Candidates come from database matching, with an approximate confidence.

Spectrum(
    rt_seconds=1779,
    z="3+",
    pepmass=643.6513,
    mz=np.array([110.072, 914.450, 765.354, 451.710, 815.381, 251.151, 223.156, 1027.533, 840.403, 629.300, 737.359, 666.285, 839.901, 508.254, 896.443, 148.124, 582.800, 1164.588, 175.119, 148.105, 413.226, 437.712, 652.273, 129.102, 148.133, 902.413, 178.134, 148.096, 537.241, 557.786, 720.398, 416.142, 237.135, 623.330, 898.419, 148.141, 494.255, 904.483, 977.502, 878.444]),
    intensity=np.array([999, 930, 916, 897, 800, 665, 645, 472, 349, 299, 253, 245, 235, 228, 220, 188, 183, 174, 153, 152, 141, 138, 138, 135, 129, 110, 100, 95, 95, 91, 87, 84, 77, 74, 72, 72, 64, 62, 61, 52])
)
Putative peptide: HLGNDEVHIVWSEHTR
Probability: 99%
Alternatives: -
Calculated monoisotopic mass: 1927.9289 Da
Mass error: +1.6 ppm
Explained intensity: 86%
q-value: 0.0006
Protein: Ral GTPase-activating protein subunit alpha-1 (RALGAPA1, Q6GYQ0)
Observed mass: 1927.932 Da
Residues whose order the peaks leave open: G3-D5, S12-E13, H14-T15
Explained peaks:
ion	m/z
Imm-H	110.072
y1	175.119
a2	223.156
internal VH	237.135
b2	251.151
y3	413.226
internal GNDE	416.142
b8++	451.710
b9++	508.254
b5	537.241
b10++	557.786
y9++	582.800
y10-H2O++	623.330
y5	629.300
b6	666.285
a7	737.359
b7	765.354
y6	815.381
y14++	839.901
y14++ 13C	840.403
y15++	896.443
b8	902.413
y7	914.450
y8	1027.533
y9	1164.588

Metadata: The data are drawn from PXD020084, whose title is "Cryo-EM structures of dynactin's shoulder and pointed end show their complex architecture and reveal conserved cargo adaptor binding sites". Source species: Homo sapiens. Sample conditions: run type: fraction series; material: purified dynactin complex from brain; treatment: BS3 crosslinking; dose: 1.5 mM BS3; time: 2 hours crosslinking at 4 °C; extract: strong cation exchange crosslink enrichment; fraction: SCX fractions 24-27. Digested with trypsin. Tandem mass spectra were obtained on Orbitrap Fusion Lumos.